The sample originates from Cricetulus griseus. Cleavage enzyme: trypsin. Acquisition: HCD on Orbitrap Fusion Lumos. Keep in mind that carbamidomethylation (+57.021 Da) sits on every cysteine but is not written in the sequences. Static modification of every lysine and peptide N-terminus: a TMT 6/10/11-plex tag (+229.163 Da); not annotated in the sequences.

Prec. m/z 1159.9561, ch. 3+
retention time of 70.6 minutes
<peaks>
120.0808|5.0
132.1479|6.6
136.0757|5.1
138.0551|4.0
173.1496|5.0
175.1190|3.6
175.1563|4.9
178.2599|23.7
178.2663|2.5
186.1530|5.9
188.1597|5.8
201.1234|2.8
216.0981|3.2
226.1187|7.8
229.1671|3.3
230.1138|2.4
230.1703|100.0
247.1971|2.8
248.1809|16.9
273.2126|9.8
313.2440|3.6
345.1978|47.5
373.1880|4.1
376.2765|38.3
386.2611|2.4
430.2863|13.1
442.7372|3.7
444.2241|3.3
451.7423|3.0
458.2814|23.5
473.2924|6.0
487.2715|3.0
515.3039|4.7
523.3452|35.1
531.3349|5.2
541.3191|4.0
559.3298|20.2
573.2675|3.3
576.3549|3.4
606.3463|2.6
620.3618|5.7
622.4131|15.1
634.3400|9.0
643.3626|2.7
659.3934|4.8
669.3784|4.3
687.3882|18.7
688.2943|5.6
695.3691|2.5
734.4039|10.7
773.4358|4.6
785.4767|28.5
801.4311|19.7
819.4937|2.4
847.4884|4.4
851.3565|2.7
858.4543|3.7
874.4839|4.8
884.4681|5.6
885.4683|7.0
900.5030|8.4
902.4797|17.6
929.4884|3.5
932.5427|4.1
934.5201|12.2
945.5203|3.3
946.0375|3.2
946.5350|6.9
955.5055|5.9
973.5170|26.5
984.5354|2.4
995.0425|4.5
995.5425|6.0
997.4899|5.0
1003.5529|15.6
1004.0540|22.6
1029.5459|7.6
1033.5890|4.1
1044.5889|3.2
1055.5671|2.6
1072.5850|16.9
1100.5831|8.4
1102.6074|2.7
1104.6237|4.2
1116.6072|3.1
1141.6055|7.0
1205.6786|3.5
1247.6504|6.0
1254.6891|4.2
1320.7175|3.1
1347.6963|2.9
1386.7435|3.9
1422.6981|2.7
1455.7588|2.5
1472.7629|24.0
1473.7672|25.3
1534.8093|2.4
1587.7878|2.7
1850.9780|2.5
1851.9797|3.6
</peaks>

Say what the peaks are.
376.2765 y1 +K, 523.3452 y2 +F, 622.4131 y3 +V, 785.4767 y4 +Y, 900.5030 y5 +D, 1029.5459 y6 +E, 1100.5831 y7 +A, 1247.6504 y8 +F, 1472.7629 y10 +PQ, 1587.7878 y11 +D, 345.1978 b1 +D, 458.2814 b2 +L, 559.3298 b3 +T, 687.3882 b4 +Q, 801.4311 b5 +N, 902.4797 b6 +T, 973.5170 b7 +A, 1072.5850 b8 +V, 1386.7435 b11 +SIN, 946.0375 b13^2 +FK, 1003.5529 b14^2 +D, 541.3191 b3-H2O, 669.3784 b4-H2O, 884.4681 b6-H2O, 955.5055 b7-H2O, 1055.5671 b8-NH3, 1141.6055 b9-H2O, 1254.6891 b10-H2O, 995.0425 b14-NH3^2, 430.2863 a2, 531.3349 a3, 659.3934 a4, 773.4358 a5, 874.4839 a6, 945.5203 a7, 1044.5889 a8, 201.1234 int(SI), 216.0981 int(NT), 226.1187 int(PQ), 230.1138 int(TQ), 373.1880 int(PQF), 444.2241 int(PQFA), 473.2924 int(KD), 573.2675 int(PQFAE), 620.3618 int(FKD), 688.2943 int(PQFAED), 734.4039 int(NFKD), 120.0808 immonium F, 136.0757 immonium Y, 230.1703 intact tag, 946.5350 b13^2 iso1, 995.5425 b14-NH3^2 iso1, 1004.0540 b14^2 iso1, 1473.7672 y10 iso1

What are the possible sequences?
DLTQNTAVSINFKDPQFAEDYVFK (confident)

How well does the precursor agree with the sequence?
We calculate m/z 1159.9552, so the error is +0.8 ppm.

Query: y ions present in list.
y1, y2, y3, y4, y5, y6, y7, y8, y10 and y11.